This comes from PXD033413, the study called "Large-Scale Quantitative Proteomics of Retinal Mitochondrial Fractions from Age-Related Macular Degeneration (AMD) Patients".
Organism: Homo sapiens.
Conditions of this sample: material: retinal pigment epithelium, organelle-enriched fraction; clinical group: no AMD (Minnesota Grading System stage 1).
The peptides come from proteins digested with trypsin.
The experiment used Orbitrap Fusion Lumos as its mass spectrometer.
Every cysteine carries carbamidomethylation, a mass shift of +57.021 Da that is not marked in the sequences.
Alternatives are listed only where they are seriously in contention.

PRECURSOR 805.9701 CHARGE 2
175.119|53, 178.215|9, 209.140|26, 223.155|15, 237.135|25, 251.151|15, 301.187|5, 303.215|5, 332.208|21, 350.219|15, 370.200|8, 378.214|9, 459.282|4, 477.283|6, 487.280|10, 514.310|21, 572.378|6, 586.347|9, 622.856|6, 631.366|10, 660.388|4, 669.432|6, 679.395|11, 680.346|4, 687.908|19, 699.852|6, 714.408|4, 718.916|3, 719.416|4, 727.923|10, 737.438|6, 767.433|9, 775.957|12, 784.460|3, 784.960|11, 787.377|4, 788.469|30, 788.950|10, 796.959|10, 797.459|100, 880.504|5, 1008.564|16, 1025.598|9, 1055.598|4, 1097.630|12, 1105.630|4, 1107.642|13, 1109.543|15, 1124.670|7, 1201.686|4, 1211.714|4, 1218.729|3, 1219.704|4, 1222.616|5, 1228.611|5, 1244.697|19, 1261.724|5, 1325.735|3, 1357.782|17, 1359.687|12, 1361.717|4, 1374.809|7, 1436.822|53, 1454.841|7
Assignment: HVLHVQLNRPNKR (99%)
Elemental formula: C70H119N27O17
Precursor error: -1.3 ppm
Intensity explained: 72%
Cleavages seen: 10 of 12
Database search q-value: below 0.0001
Protein match: Delta(3,5)-Delta(2,4)-dienoyl-CoA isomerase, mitochondrial (ECH1, Q13011)
Position in protein: 66-78
Precursor neutral mass: 1609.926 Da
Residues whose order the peaks leave open: N8-R9, P10-N11
Fragment annotation:
ion	m/z
y1+	175.12
a2+	209.14
LH-CO internal	223.16
b2+	237.14
LH internal	251.15
y2+	303.22
b3-H2O+	332.21
b3+	350.22
a4+	459.28
b4+	487.28
y4+	514.31
b5+	586.35
y10-NH3++	622.86
y10++	631.37
y11-NH3++	679.40
y11++	687.91
b6+	714.41
b12++	718.92
b12++ iso1	719.42
y12++	737.44
y6-NH3+	767.43
y6+	784.46
prec-H2O++	796.96
prec-NH3++	797.46
y7-NH3+	880.50
y8-NH3+	1008.56
y8+	1025.60
b9+	1097.63
y9-NH3+	1107.64
y9+	1124.67
y10-NH3+	1244.70
y10+	1261.72
y11-NH3+	1357.78
y11+	1374.81
b12+	1436.82